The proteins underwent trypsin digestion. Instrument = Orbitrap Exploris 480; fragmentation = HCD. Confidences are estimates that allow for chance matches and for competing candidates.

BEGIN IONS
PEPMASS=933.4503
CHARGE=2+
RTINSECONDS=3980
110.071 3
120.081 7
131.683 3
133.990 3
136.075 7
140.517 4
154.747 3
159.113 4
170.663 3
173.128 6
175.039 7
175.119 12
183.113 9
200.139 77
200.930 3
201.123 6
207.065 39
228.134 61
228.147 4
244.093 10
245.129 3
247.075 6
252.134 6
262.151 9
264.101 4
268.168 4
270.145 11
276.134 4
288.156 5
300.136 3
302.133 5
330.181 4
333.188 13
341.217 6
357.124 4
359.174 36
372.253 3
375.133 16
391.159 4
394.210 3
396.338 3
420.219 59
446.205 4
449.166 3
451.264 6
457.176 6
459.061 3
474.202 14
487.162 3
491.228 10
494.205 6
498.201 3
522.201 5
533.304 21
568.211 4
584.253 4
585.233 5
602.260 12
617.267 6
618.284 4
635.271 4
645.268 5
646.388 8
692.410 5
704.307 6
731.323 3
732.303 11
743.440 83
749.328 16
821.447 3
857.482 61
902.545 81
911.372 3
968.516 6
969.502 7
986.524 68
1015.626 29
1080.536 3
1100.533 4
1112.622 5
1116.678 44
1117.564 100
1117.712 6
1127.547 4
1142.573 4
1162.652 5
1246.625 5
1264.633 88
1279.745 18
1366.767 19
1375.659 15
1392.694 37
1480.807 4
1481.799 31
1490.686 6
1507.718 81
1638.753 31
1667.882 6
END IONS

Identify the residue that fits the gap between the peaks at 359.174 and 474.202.
The distance between the peaks is 115.028, which fits the residue mass of aspartate (D), 115.027.

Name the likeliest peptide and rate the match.
NLMDQFMENPLLSASR
Conf.: near certain, 99%

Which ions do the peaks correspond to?
1117.564 y(10) | 1264.633 y(11) | 743.440 y(7) | 1507.718 y(13) | 200.139 a(2) | 986.524 y(9) | 228.134 b(2) | 857.482 y(8) | 420.219 y(4) | 1392.694 y(12) | 359.174 b(3) | 1638.753 y(14) | 533.304 y(5) | 375.133 int. MDQ | 749.328 b(6) | 1375.659 y(12)-17 | 474.202 b(4) | 333.188 y(3) | 175.119 y(1) | 602.260 b(5) | 732.303 b(6)-17 | 244.093 int. DQ | 262.151 y(2) | 183.113 int. LS-18 | 646.388 y(6) | 120.081 imm(F) | 969.502 y(9)-17 | 1490.686 y(13)-17 | 457.176 b(4)-17 | 968.516 y(9)-18 | 201.123 int. LS | 247.075 int. MD | 173.128 int. LS-28 | 1246.625 y(11)-18 | 522.201 int. MDQF | 585.233 b(5)-17 | 1100.533 y(10)-17 | 276.134 int. QF | 584.253 b(5)-18 | 391.159 int. DQF | 446.205 a(4) | 731.323 b(6)-18 | 245.129 int. LM

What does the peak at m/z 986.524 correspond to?
Identity of m/z 986.524: y(9) - the last 9 residues (ENPLLSASR), charge 1+.

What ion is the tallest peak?
At m/z 1117.564 the ion is y(10), which denotes the last 10 residues (MENPLLSASR), charge 1+.

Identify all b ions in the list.
b2, b3, b4, b5 and b6.

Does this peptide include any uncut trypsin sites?
None.